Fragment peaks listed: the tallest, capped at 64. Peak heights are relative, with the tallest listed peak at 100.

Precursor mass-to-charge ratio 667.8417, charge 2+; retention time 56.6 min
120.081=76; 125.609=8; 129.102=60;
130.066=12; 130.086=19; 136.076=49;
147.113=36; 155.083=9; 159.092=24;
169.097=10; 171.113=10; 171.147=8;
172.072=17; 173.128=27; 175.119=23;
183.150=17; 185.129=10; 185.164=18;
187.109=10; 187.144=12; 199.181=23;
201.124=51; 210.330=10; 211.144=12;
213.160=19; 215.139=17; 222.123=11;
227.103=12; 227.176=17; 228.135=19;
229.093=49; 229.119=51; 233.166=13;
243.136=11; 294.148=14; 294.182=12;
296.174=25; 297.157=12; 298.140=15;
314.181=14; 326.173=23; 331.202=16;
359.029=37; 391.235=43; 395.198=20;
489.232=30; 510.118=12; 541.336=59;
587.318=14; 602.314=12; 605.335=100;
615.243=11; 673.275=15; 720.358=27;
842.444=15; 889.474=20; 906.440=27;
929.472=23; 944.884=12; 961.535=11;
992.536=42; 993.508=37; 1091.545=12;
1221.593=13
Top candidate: IDLSWDPLTM[+15.9949]K
Confidence in the match: 0.99
Formula: C60H95N13O19S
Calculated mass: 1333.6588 Da
Mass error: +7.5 ppm
Share of listed intensity explained: 39%
Cleavages seen: 8 of 10
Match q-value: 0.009
Peak identities:
120.081=76 <unassigned>; 125.609=8 <unassigned>; 129.102=60 <y1-H2O>;
130.066=12 <unassigned>; 130.086=19 <y1-NH3>; 136.076=49 <unassigned>;
147.113=36 <y1>; 155.083=9 <unassigned>; 159.092=24 <imm(W)>;
169.097=10 <unassigned>; 171.113=10 <unassigned>; 171.147=8 <unassigned>;
172.072=17 <unassigned>; 173.128=27 <unassigned>; 175.119=23 <unassigned>;
183.150=17 <unassigned>; 185.129=10 <unassigned>; 185.164=18 <unassigned>;
187.109=10 <unassigned>; 187.144=12 <unassigned>; 199.181=23 <unassigned>;
201.124=51 <a2>; 210.330=10 <unassigned>; 211.144=12 <unassigned>;
213.160=19 <unassigned>; 215.139=17 <unassigned>; 222.123=11 <unassigned>;
227.103=12 <unassigned>; 227.176=17 <unassigned>; 228.135=19 <unassigned>;
229.093=49 <unassigned>; 229.119=51 <b2>; 233.166=13 <unassigned>;
243.136=11 <unassigned>; 294.148=14 <y2>; 294.182=12 <unassigned>;
296.174=25 <unassigned>; 297.157=12 <unassigned>; 298.140=15 <unassigned>;
314.181=14 <unassigned>; 326.173=23 <int DPL>; 331.202=16 <unassigned>;
359.029=37 <unassigned>; 391.235=43 <unassigned>; 395.198=20 <y3>;
489.232=30 <unassigned>; 510.118=12 <unassigned>; 541.336=59 <y5-CH4SO>;
587.318=14 <y5-H2O>; 602.314=12 <unassigned>; 605.335=100 <y5>;
615.243=11 <unassigned>; 673.275=15 <unassigned>; 720.358=27 <y6>;
842.444=15 <y7-CH4SO>; 889.474=20 <unassigned>; 906.440=27 <y7>;
929.472=23 <y8-CH4SO>; 944.884=12 <unassigned>; 961.535=11 <unassigned>;
992.536=42 <unassigned>; 993.508=37 <unassigned>; 1091.545=12 <unassigned>;
1221.593=13 <y10>

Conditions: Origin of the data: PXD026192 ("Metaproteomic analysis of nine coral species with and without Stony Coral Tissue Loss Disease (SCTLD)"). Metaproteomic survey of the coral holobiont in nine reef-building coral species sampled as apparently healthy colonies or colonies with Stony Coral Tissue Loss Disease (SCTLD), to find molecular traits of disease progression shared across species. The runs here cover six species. Recorded for this sample: organism: Pseudodiploria strigosa; material: coral nubbin (tissue with skeleton). The peptides result from digestion with trypsin. Spectra from Orbitrap Fusion Lumos.